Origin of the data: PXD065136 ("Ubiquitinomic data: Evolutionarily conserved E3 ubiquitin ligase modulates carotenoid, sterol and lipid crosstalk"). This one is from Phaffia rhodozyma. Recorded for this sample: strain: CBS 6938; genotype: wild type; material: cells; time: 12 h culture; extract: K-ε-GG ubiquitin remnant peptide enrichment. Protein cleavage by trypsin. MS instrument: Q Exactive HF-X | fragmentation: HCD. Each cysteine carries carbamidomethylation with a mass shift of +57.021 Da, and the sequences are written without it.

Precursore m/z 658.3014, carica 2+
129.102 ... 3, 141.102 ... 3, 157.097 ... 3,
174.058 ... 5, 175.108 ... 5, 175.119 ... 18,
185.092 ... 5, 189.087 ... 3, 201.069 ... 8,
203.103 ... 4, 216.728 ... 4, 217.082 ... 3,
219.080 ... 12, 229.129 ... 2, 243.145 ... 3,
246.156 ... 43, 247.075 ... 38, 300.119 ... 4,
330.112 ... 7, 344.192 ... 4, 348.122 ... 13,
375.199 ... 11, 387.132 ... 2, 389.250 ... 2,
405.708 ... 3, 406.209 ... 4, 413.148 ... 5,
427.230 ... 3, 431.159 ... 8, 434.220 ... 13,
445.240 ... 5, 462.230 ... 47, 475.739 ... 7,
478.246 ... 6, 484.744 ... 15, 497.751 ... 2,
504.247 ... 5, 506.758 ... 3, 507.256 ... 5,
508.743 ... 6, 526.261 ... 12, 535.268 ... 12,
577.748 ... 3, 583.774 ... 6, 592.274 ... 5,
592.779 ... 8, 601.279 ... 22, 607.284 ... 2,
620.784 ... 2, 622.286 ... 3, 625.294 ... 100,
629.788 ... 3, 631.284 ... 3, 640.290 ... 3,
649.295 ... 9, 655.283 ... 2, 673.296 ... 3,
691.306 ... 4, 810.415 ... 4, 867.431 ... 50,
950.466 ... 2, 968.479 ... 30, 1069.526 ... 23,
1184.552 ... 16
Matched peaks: 175.11 is internal TT-CO, 175.12 is y1+, 185.09 is internal TT-H2O, 189.09 is internal DT-CO, 203.10 is internal TT, 217.08 is internal DT, 219.08 is a2+, 229.13 is y2-NH3+, 246.16 is y2+, 247.08 is b2+, 330.11 is b3-H2O+, 344.19 is internal TK(gg), 348.12 is b3+, 375.20 is y3+, 406.21 is internal K(gg)Y, 427.23 is internal TTK(gg)-H2O, 431.16 is b4-H2O+, 434.22 is y6++, 445.24 is internal TTK(gg), 462.23 is y4+, 475.74 is y7-H2O++, 484.74 is y7++, 507.26 is internal TK(gg)Y, 526.26 is y8-H2O++, 535.27 is y8++, 583.77 is y9-H2O++, 592.78 is y9++, 607.28 is y5-H2O+, 622.29 is internal K(gg)YSE, 625.29 is y5+, 649.30 is precursor-H2O++, 673.30 is b5-H2O+, 691.31 is b5+, 867.43 is y6+, 950.47 is y7-H2O+, 968.48 is y7+, 1069.53 is y8+, 1184.55 is y9+
Candidate: MDTTK(gg)YSEAR
Probability correct: 0.99
Other contenders: none found
Molecular formula: C53H86N16O21S; Theoretical neutral mass: 1314.5874 Da; Matched intensity: 83%; Cleavages seen: 9 of 9; Residues the ladder does not order: none